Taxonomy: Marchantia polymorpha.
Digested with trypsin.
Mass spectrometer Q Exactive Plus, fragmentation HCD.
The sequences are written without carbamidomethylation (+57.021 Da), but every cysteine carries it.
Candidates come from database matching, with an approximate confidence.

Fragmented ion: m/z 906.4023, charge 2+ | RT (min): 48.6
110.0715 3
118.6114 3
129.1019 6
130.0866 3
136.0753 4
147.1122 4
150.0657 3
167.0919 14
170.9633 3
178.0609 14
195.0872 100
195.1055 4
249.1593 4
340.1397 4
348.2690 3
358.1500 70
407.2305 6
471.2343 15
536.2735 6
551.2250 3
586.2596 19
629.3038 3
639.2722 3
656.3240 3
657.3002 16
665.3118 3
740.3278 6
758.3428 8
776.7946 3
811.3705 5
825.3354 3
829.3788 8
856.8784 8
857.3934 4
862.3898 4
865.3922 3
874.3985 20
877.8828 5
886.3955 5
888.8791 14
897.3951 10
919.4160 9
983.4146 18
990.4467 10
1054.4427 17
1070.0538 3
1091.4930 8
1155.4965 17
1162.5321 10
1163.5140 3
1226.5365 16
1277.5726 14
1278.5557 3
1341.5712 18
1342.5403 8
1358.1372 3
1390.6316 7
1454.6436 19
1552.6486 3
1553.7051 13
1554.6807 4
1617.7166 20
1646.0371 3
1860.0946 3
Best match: GHYLN[Deamidated]ATAGTCEEM[Oxidation]LK
How sure: confident, 99%
Mods: deamidation on N5 and oxidation on M14
Mass error: +1.9 ppm
Neutral mass: 1810.790 Da
Residues the ladder does not order: none
Marked peaks: Imm-H (110.0715), y1-H2O (129.1019), y1-NH3 (130.0866), Imm-Y (136.0753), y1 (147.1122), a2 (167.0919), b2 (195.0872), b3-H2O (340.1397), b3 (358.1500), y3 (407.2305), b4 (471.2343), y4 (536.2735), b5 (586.2596), a6 (629.3038), b6 (657.3002), y5 (665.3118), b7-H2O (740.3278), b7 (758.3428), b14^2+ (776.7946), b8-H2O (811.3705), y6 (825.3354), b8 (829.3788), y7-CH4SO (862.3898), precursor-CH4SO^2+ (874.3985), y15^2+ (877.8828), b9 (886.3955), precursor-H2O^2+ (897.3951), y8-CH4SO (919.4160), y8 (983.4146), y9-CH4SO (990.4467), y9 (1054.4427), y10-CH4SO (1091.4930), y10 (1155.4965), y11-CH4SO (1162.5321), y11 (1226.5365), y12 (1341.5712), y13 (1454.6436), y14-CH4SO (1553.7051), y14 (1617.7166)